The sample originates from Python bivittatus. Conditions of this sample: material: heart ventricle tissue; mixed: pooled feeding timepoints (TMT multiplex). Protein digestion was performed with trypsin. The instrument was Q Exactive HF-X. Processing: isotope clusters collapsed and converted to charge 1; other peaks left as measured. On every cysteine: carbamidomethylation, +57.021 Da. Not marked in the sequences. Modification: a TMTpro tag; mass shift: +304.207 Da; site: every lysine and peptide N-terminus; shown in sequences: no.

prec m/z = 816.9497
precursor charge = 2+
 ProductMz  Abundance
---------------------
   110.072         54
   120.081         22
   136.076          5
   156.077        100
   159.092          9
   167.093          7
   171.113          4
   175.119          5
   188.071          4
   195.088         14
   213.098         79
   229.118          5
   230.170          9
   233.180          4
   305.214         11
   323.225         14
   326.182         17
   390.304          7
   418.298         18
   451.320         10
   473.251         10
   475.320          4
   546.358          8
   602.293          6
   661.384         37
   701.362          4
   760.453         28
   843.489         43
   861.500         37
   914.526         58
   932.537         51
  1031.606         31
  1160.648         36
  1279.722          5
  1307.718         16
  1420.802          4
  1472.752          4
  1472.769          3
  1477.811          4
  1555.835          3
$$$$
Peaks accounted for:
- y1 +H, 156.077
- y2 +G, 213.098
- y3 +L, 326.182
- y4 +F, 473.251
- y5 +E, 602.293
- y6 +V, 701.362
- b1 +L, 418.298
- b2 +G, 475.320
- b3 +A, 546.358
- b4 +D, 661.384
- b5 +V, 760.453
- b6 +T, 861.500
- b7 +A, 932.537
- b8 +V, 1031.606
- b9 +E, 1160.648
- b10 +F, 1307.718
- b11 +L, 1420.802
- b12 +G, 1477.811
- y2-H2O, 195.088
- b6-H2O, 843.489
- b7-H2O, 914.526
- a1, 390.304
- a10, 1279.722
- int(AV), 171.113
- int(VE), 229.118
- H immonium, 110.072
- F immonium, 120.081
- intact tag, 305.214
Possible peptides:
#1 LGADVTAVEFLGH	very high
PTMs: only the fixed ones
Chemical formula: C68[13C]7H118N16[15N]2O22
Calculated monoisotopic mass: 1631.8844 Da
Matched intensity: 90%
Cleavages seen: 12 of 12
Protein: Dihydrolipoyl dehydrogenase (DLD, A0A9F5JBR0)
Measured neutral mass: 1631.885 Da
Specificity: one end was not made by the enzyme
Order taken from the database: none